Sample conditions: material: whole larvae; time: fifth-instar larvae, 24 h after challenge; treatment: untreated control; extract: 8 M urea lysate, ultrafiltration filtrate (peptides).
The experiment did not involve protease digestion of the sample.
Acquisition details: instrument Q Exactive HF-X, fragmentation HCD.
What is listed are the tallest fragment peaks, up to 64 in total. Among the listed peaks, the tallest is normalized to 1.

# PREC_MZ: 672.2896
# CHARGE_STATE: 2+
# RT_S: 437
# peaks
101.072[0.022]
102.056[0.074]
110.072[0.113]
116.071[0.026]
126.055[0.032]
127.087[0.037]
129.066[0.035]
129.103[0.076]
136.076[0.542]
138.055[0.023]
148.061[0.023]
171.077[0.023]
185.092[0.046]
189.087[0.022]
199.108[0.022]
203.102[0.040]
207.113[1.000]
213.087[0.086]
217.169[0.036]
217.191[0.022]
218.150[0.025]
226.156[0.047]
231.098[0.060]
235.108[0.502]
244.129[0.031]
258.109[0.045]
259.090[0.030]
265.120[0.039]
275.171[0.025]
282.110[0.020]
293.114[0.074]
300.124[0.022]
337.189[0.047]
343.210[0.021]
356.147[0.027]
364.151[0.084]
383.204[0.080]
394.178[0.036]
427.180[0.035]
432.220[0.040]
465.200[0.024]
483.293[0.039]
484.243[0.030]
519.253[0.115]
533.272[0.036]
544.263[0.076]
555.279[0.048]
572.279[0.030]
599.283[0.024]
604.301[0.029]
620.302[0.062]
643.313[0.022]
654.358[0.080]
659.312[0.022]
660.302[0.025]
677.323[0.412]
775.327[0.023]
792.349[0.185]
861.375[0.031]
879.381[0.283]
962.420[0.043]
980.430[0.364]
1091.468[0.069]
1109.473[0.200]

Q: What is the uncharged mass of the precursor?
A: From (m/z − 1.00728) × 2 we get 1342.565 Da.

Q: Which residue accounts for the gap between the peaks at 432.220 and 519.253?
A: A residue mass of 87.032, that of serine (S), matches the observed gap of 87.033.

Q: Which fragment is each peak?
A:
207.113: a2
136.076: immonium Y
235.108: b2
677.323: y6
980.430: y9
879.381: y8
1109.473: y10
792.349: y7
519.253: y4
213.087: internal ET-18
364.151: b3
293.114: internal YE
102.056: immonium E
1091.468: y10-18
620.302: y5
231.098: internal ET
258.109: y2-18
962.420: y9-18
432.220: y3
203.102: internal ET-28
265.120: internal YE-28
861.375: y8-18
259.090: y2-17
660.302: y6-17
465.200: b4
171.077: internal TS-18
775.327: y7-17
148.061: y1
189.087: internal TS
659.312: y6-18
101.072: immonium Q

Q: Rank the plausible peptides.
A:
1. AYETSDGTSRQE [0.99]

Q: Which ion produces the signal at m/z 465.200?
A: The identity of the m/z 465.200 peak is b4: the first 4 residues (AYET), charge 1+.

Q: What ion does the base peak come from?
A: That's a2 at m/z 207.113, in other words the first 2 residues (AY), charge 1+, minus CO.